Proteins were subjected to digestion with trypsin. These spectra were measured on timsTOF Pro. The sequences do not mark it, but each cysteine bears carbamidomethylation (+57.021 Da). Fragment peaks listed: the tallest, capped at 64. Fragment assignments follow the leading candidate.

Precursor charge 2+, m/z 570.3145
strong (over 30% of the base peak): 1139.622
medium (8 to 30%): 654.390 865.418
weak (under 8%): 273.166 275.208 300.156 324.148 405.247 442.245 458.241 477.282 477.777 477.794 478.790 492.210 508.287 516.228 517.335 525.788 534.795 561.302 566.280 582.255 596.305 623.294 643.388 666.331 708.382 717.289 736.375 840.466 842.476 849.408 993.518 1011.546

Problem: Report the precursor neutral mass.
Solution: (m/z − 1.00728) × 2 = 1138.614 Da.

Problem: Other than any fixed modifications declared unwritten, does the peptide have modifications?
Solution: No modifications to list.

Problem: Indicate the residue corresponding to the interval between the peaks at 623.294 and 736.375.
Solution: A residue mass of 113.084, that of leucine or isoleucine (L/I), matches the observed gap of 113.081.

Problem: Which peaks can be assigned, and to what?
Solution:
- y2, 275.208
- y4, 517.335
- y5, 654.390
- y6, 840.466
- y7(2+), 477.282
- y8(2+), 534.795
- b3, 300.156
- b5, 623.294
- b6, 736.375
- b7, 865.418
- b8, 993.518
- y8-H2O(2+), 525.788
- a6, 708.382
- precursor-H2O(2+), 561.302
- precursor, 1139.622
- internal HIEK, 508.287

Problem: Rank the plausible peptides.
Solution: ADLWHIEKK, probability 99%

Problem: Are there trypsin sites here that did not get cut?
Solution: Missed sites: 1, after K8.

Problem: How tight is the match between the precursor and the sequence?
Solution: The mass error is +0.8 ppm, as the calculated m/z is 570.3140.

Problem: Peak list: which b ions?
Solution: b3, b5, b6, b7 and b8.

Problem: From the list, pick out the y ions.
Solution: y2, y4, y5, y6, y7 and y8.